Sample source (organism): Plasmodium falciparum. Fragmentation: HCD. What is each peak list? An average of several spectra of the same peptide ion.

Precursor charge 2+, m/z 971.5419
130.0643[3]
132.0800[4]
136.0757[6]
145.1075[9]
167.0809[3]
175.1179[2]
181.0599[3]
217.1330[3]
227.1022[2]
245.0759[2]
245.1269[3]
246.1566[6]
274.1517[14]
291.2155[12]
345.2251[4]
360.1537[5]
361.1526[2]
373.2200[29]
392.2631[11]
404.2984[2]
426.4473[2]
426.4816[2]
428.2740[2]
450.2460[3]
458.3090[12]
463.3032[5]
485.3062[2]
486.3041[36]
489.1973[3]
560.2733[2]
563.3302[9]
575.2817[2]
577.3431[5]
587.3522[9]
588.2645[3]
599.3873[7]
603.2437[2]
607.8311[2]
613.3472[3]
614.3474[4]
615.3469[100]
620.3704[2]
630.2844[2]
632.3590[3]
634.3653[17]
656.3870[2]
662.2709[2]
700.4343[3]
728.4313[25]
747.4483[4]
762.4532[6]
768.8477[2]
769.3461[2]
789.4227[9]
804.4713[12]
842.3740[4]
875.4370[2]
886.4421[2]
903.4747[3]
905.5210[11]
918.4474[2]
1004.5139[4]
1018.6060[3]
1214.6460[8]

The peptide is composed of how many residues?
A total of 15 residues.

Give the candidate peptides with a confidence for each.
(itraq4)-EVIELPLTNPELFQR, very strong, 99%

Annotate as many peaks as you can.
175.1179 y1 | 450.2460 y3 | 563.3302 y4 | 789.4227 y6 | 903.4747 y7 | 1004.5139 y8 | 1214.6460 y10 | 607.8311 y10^2 | 274.1517 b1 | 373.2200 b2 | 486.3041 b3 | 615.3469 b4 | 728.4313 b5 | 886.4421 y7-NH3 | 246.1566 a1 | 345.2251 a2 | 458.3090 a3 | 587.3522 a4 | 700.4343 a5 | 227.1022 internal PE | 145.1075 tag ion

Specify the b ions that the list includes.
b1, b2, b3, b4 and b5.

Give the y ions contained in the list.
y1, y3, y4, y6, y7, y8 and y10.

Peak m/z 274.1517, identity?
Identity of m/z 274.1517: b1 - the first residue (E), charge 1+.